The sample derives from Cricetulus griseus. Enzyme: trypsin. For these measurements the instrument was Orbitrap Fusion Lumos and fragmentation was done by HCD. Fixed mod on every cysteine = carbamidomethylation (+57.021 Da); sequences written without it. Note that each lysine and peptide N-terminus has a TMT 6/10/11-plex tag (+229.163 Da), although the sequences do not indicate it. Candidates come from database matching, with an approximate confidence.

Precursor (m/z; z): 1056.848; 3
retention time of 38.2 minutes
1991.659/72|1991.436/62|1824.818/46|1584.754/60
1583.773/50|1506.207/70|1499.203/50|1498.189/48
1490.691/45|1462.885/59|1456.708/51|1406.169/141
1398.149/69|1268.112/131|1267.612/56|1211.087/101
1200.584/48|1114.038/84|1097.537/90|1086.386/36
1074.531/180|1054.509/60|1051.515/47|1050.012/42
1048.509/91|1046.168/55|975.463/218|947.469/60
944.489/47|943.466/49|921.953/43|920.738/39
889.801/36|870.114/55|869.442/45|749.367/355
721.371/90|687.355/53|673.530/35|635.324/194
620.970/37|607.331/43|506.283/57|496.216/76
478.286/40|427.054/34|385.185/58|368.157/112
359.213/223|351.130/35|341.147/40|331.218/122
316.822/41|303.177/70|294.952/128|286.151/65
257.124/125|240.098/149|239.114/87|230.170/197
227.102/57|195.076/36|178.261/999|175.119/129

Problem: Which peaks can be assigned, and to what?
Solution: y1 175.119, cleaved tag 230.170, y2-17 286.151, y2 303.177, a1 331.218, int(ENP) 341.147, b1 359.213, int(QQQ) 385.185, a2 478.286, b2 506.283, a3 607.331, b3 635.324, y5 687.355, a4 721.371, b4 749.367, y7 943.466, a6 947.469, b6 975.463, y8-17 1054.509, b7 1074.531, y17^2 1097.537, y20^2 1267.612, y20^2 iso1 1268.112, y12 1583.773, y14-17 1824.818

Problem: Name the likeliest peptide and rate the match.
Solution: EFENPEVPREEQQQQQQQQQQQR 99%

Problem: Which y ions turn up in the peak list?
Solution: y1, y2, y5, y7, y12, y17 and y20.

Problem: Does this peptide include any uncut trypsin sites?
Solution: 1 in total, after R9.

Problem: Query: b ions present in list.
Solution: b1, b2, b3, b4, b6 and b7.